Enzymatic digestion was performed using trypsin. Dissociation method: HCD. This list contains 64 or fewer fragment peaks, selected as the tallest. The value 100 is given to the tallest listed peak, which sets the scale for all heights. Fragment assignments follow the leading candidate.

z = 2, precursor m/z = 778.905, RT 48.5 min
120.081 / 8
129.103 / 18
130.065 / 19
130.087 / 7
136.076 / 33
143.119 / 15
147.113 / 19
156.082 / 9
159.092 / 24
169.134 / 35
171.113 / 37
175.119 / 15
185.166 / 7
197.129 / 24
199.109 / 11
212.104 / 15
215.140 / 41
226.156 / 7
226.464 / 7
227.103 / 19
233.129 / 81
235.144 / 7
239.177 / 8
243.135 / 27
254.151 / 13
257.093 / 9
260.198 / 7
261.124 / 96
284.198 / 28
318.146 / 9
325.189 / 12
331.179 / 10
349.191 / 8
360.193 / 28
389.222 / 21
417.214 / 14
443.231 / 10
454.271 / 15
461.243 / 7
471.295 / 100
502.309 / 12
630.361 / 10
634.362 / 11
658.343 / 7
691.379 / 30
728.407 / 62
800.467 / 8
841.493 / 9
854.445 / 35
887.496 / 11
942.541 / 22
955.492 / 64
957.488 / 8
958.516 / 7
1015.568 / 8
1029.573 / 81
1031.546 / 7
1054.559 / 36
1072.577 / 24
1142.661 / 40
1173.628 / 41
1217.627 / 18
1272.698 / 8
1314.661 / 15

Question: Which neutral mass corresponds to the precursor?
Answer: (m/z − 1.00728) × 2 = 1555.795 Da.

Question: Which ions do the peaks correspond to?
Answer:
y1-H2O	129.103
y1-NH3	130.087
imm Y	136.076
y1	147.113
a2	215.140
b2	243.135
y2	260.198
int GYP	318.146
int PNL	325.189
int PYV	360.193
y4-NH3	454.271
int PYVT	461.243
y4	471.295
y5	634.362
y6	691.379
y7	854.445
y8	955.492
y9	1054.559
y10	1217.627

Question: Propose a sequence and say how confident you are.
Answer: IEPYVTYGYPNLK (0.99)

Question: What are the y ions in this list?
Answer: y1, y2, y4, y5, y6, y7, y8, y9 and y10.

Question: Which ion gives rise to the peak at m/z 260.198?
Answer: You are looking at y2 at m/z 260.198, which corresponds to the last 2 residues (LK), charge 1+.

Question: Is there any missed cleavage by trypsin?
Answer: Missed cleavages: none.

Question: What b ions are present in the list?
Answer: b2.